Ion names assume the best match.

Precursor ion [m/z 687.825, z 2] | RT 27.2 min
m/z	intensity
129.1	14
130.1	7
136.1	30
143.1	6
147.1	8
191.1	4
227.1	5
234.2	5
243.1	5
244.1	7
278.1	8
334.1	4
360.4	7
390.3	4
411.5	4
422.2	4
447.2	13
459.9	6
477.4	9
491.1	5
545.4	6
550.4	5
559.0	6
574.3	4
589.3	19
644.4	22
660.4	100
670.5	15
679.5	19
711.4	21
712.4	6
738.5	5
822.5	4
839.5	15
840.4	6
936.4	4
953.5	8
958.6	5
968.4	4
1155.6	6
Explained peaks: imm. Y at 136.1; y6 at 711.4; y7 at 839.5; y1-H2O at 129.1; y4 at 447.2; y8(2+) at 477.4; y8 at 953.5; y1 at 147.1; y7 13C at 840.4; y6 13C at 712.4; y9(2+) at 559.0; y3 at 390.3; y7-NH3 at 822.5; b3 at 422.2; b8-NH3 at 968.4; y8-NH3 at 936.4
Assignment: (pyro)-QFYNQTYGSRK
Reliability: almost certain, 99%
Intensity explained: 36%; Backbone bonds with an ion: 7 of 10; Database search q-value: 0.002; Precursor neutral mass: 1373.635 Da; Stretches of unproven order: Q1-F2, T6-Y7, S9-R10

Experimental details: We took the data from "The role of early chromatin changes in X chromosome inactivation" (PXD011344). Taxon: Mus musculus. Recorded for this sample: strain: TX1072 female embryonic stem cell line or derived clone; material: embryonic stem cell nuclear extract; extract: anti-FLAG immunoprecipitation, on-bead digest. The peptides result from digestion with trypsin. How were the spectra acquired? On Orbitrap Fusion, using HCD. Fragment m/z values are accurate only to about 0.5.